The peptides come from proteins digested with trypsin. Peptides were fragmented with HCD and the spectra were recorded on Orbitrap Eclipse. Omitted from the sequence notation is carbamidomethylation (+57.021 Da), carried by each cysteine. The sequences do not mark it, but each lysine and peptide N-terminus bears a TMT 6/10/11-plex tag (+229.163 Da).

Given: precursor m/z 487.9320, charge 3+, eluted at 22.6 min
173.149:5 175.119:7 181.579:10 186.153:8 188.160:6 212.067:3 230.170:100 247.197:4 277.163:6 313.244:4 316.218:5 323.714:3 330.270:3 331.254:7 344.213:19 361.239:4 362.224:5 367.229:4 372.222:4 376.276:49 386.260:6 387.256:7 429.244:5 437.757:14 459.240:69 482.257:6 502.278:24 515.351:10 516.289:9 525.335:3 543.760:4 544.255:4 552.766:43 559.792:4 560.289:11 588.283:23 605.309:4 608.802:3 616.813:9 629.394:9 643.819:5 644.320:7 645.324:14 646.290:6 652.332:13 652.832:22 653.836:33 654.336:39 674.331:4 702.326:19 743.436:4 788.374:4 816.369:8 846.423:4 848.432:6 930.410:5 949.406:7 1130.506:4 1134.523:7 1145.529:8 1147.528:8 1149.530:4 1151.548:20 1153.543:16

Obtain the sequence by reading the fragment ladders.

Given a precursor m/z of 487.9320 and a charge of 3+, the neutral mass equals 1460.774 Da.

b fragments, read from the N-terminus, starting with one proton (1.007):
b1 344.213: +343.206 = N with the terminal +229.16
b2 459.240: +115.027 = D
b3 588.283: +129.043 = E
b4 702.326: +114.043 = N
b5 816.369: +114.043 = N
b6 930.410: +114.041 = N
Going from the last b ion to the whole peptide (MH+ minus water): 513.36 = perhaps K(+229.16) + R (order unknown)

From these steps alone: NDENNN(513.36 Da).

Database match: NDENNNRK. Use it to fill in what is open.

513.36 = RK[TMT6plex] (calculated 513.359)
Total: 1460.774 Da calculated, 1460.774 Da from the precursor.

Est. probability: 0.99
Matched peaks: 230.170 [tag ion], 316.218 [a1], 323.714 [y3 2+], 344.213 [b1], 372.222 [y4-NH3 2+], 376.276 [y1], 429.244 [y5-NH3 2+], 437.757 [y5 2+], 459.240 [b2], 482.257 [precursor-NH3 3+], 502.278 [y6 2+], 515.351 [y2-NH3], 543.760 [b7 2+], 559.792 [y7 2+], 560.289 [a3], 588.283 [b3], 629.394 [y3-NH3], 674.331 [a4], 702.326 [b4], 743.436 [y4-NH3], 788.374 [a5], 816.369 [b5], 930.410 [b6]